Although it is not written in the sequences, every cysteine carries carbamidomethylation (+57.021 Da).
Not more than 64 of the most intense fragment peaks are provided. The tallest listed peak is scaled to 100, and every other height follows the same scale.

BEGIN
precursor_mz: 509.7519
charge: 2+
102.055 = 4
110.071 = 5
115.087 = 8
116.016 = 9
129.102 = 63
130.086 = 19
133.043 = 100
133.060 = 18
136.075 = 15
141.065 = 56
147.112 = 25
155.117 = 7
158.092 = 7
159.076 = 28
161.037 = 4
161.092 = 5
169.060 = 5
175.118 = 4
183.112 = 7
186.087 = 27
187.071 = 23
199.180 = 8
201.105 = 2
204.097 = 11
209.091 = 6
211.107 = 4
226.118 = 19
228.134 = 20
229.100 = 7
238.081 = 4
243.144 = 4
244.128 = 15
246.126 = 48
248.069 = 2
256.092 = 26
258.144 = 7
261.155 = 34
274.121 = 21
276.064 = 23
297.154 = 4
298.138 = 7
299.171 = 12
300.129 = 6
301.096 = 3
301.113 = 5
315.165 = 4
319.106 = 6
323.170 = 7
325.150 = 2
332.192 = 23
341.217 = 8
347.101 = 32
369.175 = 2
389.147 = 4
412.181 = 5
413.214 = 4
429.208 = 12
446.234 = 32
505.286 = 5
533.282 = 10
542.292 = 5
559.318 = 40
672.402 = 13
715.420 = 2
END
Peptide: ADCIINANK
Conf.: 99%
Chemical formula: C41H71N13O15S
Precursor mass error: -2.0 ppm
Bonds covered: 7 of 8
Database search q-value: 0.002
From protein: Afamin (Afm, P36953)
Residues: 311-319
Ion assignments:
147.112  y1+
261.155  y2+
332.192  y3+
446.234  y4+
559.318  y5+
672.402  y6+
187.071  b2+
347.101  b3+
129.102  y1-H2O+
130.086  y1-NH3+
243.144  y2-H2O+
244.128  y2-NH3+
315.165  y3-NH3+
429.208  y4-NH3+
542.292  y5-NH3+
169.060  b2-H2O+
159.076  a2+
319.106  a3+
299.171  int. INA
300.129  int. NAN
341.217  int. IIN
389.147  int. DCI
413.214  int. INAN
133.043  Imm-C(cam)

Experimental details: Origin (species): Rattus norvegicus. Sample details: method: nanoLC-MS/MS, data-dependent acquisition, label-free. Proteolytic enzyme: trypsin.